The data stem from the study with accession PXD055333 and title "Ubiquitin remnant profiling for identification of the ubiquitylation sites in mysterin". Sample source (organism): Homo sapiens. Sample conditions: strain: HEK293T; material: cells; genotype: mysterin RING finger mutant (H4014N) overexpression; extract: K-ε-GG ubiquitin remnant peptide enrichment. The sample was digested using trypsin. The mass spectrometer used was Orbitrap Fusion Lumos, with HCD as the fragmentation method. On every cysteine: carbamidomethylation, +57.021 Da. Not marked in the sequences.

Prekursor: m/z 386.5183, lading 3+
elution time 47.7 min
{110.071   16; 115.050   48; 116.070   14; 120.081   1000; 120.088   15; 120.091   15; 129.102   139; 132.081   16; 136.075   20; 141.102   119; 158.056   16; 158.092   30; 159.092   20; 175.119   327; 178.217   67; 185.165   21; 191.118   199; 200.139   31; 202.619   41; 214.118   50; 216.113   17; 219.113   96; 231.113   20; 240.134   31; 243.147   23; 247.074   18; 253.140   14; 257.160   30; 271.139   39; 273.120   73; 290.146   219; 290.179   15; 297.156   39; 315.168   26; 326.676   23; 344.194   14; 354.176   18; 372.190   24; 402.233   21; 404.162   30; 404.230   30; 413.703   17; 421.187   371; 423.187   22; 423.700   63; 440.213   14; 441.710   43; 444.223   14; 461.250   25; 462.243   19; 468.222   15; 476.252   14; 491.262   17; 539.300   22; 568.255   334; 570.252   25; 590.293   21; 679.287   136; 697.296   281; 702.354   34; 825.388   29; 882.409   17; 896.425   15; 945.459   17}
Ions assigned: 120.081 imm. F, 158.092 y1-NH3+, 175.119 y1+, 191.118 a2+, 219.113 b2+, 247.074 internal MD, 273.120 y2-NH3+, 290.146 y2+, 344.194 internal K[GG]E-CO, 354.176 internal K[GG]E-H2O, 372.190 internal K[GG]E, 404.162 y3-NH3+, 421.187 y3+, 444.223 b3-NH3+, 461.250 b3+, 568.255 y4+, 590.293 b4+, 679.287 y5-H2O+, 697.296 y5+
Best candidate: FAK[GG]EFMDR (confident)
Calculated monoisotopic mass: 1156.5335 Da; Protein: Trifunctional purine biosynthetic protein adenosine-3 (GART, P22102); Residues: 109-116; Precursor neutral mass: 1156.533 Da